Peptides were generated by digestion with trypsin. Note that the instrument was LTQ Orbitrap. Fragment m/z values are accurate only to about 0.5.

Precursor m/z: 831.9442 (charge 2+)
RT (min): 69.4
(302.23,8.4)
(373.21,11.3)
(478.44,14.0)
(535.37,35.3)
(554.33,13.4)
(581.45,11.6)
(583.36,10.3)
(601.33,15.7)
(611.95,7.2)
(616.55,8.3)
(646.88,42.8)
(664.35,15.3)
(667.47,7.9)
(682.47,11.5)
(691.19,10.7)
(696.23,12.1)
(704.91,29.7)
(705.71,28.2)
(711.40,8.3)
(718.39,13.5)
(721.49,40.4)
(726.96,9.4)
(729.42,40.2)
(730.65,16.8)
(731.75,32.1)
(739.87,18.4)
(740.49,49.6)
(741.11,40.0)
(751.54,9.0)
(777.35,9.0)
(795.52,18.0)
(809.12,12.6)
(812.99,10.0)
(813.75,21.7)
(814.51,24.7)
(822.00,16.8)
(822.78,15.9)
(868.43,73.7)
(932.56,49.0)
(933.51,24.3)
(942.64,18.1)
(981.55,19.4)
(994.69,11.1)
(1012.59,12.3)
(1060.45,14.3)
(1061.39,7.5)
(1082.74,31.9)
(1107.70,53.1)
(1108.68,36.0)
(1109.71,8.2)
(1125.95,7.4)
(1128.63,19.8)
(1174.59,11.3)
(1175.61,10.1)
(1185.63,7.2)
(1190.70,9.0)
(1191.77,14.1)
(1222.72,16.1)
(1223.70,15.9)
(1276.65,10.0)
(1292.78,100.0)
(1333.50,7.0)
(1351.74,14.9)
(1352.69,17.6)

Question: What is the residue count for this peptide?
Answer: The peptide has 16 residues.

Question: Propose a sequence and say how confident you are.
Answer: ALGEPITLFGEGPAER(+6), 99%

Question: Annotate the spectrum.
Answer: 1292.78 -> y12, 868.43 -> y8, 646.88 -> y12^2, 721.49 -> y7, 535.37 -> y5, 1082.74 -> y10, 1128.63 -> b11, 981.55 -> y9, 739.87 -> y14^2, 942.64 -> b9, 795.52 -> b8, 664.35 -> y6 or b7-H2O, 478.44 -> y4, 581.45 -> b6, 682.47 -> b7, 711.40 -> y13^2, 1185.63 -> b12

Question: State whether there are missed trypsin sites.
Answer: There are none.